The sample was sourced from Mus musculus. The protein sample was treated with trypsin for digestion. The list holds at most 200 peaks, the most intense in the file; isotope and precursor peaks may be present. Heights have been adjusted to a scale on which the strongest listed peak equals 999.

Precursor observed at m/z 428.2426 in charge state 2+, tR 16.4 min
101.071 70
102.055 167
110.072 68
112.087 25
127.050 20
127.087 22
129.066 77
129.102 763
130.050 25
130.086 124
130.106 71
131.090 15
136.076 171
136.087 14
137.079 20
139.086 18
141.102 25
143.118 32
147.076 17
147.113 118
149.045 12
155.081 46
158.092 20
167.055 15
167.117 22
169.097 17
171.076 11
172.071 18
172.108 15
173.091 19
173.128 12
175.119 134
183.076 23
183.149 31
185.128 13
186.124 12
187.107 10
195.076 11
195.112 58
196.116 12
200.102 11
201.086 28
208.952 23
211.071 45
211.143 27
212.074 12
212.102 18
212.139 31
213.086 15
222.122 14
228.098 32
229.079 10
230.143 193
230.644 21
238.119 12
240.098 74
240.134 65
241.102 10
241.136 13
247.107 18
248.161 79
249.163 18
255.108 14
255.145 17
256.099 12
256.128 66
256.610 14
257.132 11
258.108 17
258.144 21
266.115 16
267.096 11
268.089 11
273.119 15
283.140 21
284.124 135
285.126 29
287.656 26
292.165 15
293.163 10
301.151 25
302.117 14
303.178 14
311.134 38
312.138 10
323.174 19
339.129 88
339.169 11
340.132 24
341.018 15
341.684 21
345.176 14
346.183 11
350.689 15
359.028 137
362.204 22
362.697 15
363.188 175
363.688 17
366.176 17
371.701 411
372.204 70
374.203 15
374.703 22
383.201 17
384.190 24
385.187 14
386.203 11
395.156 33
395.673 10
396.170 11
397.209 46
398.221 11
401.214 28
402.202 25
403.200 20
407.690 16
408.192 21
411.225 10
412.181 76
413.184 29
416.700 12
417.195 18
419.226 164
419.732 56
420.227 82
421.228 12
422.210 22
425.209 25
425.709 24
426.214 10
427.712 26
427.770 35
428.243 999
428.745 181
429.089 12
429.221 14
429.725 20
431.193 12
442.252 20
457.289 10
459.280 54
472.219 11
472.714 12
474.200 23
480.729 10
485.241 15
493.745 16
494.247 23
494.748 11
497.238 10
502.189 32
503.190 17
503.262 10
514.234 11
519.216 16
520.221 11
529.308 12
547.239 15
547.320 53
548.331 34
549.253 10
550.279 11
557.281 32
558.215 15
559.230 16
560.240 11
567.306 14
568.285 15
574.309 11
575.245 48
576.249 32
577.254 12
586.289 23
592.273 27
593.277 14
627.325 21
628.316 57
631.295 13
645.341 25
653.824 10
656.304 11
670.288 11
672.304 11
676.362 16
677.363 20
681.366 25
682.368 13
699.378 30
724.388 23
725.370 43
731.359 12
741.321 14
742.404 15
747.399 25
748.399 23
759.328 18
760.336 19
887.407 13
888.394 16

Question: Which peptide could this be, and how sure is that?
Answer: {"LPADQRR": "95%"}

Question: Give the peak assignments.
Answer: 101.071 -> imm. Q | 112.087 -> imm. R-NH3 | 158.092 -> y(1)-NH3 | 175.119 -> y(1) | 183.149 -> a(2) | 211.143 -> b(2) | 284.124 -> internal PAD | 285.126 -> internal PAD isotope | 287.656 -> y(4)²⁺ | 323.174 -> y(5)²⁺ | 362.697 -> y(6)-H2O²⁺ | 363.188 -> y(6)-NH3²⁺ | 363.688 -> y(6)-NH3²⁺ isotope | 371.701 -> y(6)²⁺ | 372.204 -> y(6)²⁺ isotope | 397.209 -> b(4) | 412.181 -> internal PADQ | 413.184 -> internal PADQ isotope | 428.243 -> precursor²⁺ | 428.745 -> precursor²⁺ isotope | 442.252 -> y(3)-NH3 | 459.280 -> y(3) | 557.281 -> y(4)-NH3 | 568.285 -> internal PADQR | 574.309 -> y(4) | 627.325 -> y(5)-H2O | 628.316 -> y(5)-NH3 | 645.341 -> y(5) | 681.366 -> b(6) | 682.368 -> b(6) isotope | 724.388 -> y(6)-H2O | 725.370 -> y(6)-NH3

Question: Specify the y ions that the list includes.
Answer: y1, y3, y4, y5 and y6.

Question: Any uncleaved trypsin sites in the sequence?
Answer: 1, namely after R6.